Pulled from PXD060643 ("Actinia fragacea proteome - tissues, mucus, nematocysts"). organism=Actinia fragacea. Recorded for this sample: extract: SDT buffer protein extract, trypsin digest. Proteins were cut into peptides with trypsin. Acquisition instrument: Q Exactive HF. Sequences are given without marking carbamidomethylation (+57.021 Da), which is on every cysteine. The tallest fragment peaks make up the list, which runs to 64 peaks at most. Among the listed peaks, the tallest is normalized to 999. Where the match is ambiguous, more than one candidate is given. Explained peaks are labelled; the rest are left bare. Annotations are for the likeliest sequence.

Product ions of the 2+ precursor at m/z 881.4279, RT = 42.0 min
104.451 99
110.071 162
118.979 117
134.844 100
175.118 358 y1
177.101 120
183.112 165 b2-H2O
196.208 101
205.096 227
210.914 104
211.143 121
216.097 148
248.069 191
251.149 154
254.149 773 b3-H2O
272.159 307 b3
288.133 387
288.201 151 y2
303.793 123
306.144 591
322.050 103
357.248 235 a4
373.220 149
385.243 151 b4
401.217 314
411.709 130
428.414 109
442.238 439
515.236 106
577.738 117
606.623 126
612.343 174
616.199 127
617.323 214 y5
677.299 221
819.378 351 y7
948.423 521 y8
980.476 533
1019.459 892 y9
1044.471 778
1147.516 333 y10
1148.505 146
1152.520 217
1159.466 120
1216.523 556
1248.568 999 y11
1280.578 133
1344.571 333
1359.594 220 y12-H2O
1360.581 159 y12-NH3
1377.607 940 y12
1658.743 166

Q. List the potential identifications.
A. LSAIETQAESDEAEIR (near certain)

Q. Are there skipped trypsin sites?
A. None were missed.